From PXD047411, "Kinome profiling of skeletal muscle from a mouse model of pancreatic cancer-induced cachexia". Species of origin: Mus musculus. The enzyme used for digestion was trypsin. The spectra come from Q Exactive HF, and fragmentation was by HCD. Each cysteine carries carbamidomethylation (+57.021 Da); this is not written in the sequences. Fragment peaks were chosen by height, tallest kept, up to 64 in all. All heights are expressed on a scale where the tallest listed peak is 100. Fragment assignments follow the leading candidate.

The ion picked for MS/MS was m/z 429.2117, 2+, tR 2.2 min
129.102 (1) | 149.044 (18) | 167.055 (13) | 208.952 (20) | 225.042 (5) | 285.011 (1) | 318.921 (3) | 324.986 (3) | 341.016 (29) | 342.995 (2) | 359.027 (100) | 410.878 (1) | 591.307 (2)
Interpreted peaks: 129.10 y1-H2O; 591.31 y6
Interpretation: EHTSQGAK
ID confidence: 60%
Also possible: none